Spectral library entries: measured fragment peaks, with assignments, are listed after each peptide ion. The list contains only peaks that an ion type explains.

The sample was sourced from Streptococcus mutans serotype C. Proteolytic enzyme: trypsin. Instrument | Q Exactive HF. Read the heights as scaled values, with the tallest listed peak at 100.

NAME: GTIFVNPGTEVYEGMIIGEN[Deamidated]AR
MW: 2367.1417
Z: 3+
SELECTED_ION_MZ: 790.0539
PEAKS
(175.119,9) "y1+" / (199.181,17) "int(II-CO)" / (212.104,6) "int(NP)" / (227.176,6) "int(II)" / (246.156,100) "y2+" / (254.150,25) "b3-H2O+"
(350.136,6) "int(YEG)" / (361.185,20) "y3+" / (385.169,6) "int(PGTE)" / (419.231,6) "b4+" / (484.241,8) "int(PGTEV)" / (490.225,7) "y4+"
(547.248,60) "y5+" / (660.332,56) "y6+" / (773.409,24) "y7+" / (961.475,41) "y9+" / (1090.509,23) "y10+" / (1253.569,22) "y11+"
How sure: 99%

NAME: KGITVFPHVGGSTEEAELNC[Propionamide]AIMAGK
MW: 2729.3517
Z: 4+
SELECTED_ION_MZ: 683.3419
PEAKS
(202.083,73) "int(GGS)" / (204.134,57) "y2+" / (275.171,65) "y3+" / (360.135,19) "int(NC[Propionamide]A)" / (406.212,100) "y4+" / (499.326,16) "b5+"
(519.296,44) "y5+" / (590.333,49) "y6+" / (646.386,18) "b6+" / (705.874,43) "b14++" / (761.382,18) "b15-H2O++" / (764.380,71) "y7+"
(770.395,73) "b15++" / (805.912,17) "b16++" / (870.427,48) "b17++" / (878.424,84) "y8+" / (991.500,20) "y9+"
How sure: 90%

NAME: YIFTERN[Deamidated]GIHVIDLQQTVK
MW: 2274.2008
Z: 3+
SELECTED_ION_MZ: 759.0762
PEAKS
(249.159,100) "a2+" / (277.155,31) "b2+" / (347.229,10) "y3+" / (475.289,10) "y4+" / (616.806,73) "b10++" / (666.338,20) "b11++"
(716.428,29) "y6+" / (780.397,30) "b13++" / (828.423,17) "b14-NH3++" / (831.457,53) "y7+" / (925.442,41) "b7+" / (944.541,82) "y8+"
(982.461,22) "b8+" / (1000.027,28) "y17++" / (1043.604,42) "y9+" / (1047.563,42) "y18-H2O++" / (1067.543,44) "a9+" / (1095.545,89) "b9+"
(1232.596,11) "b10+"
How sure: 95%